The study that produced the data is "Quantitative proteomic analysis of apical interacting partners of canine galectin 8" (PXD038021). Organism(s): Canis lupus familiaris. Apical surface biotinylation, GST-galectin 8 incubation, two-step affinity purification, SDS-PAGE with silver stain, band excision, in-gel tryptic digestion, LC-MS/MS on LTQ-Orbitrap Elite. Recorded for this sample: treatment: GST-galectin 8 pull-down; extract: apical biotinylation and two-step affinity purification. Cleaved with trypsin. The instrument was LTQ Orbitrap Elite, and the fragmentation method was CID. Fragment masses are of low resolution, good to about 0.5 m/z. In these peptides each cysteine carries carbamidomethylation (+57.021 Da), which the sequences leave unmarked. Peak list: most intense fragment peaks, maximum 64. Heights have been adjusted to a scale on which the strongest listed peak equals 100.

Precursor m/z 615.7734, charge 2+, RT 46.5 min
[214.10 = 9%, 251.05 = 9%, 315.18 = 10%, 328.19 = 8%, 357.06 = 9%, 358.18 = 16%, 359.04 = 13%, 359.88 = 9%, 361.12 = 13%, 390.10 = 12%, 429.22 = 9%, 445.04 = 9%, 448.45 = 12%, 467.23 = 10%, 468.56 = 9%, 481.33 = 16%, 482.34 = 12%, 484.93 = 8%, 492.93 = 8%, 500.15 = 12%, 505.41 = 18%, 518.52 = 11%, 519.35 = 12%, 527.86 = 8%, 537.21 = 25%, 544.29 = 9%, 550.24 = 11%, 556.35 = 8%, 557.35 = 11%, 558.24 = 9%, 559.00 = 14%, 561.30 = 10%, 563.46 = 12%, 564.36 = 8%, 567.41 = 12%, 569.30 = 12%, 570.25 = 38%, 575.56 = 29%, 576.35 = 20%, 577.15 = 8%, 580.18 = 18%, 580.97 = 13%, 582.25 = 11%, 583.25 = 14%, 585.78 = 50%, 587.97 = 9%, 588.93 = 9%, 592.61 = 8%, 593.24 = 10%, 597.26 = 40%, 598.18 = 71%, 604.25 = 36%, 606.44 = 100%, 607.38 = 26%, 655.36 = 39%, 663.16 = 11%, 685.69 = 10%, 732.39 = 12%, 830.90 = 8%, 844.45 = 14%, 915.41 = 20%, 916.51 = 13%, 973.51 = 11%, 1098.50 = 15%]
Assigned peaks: y(6) (481.33); y(8) (655.36); y(12) (973.51); b(4) (315.18); b(6) (429.22); b(13) (1098.50); b(9)-H2O (732.39); precursor-H2O^2 (606.44)
Interpretation: GSIGGGFSSGGFSGG (confidence 50%); or GSLGGGFSSGGFSGG (confidence 50%)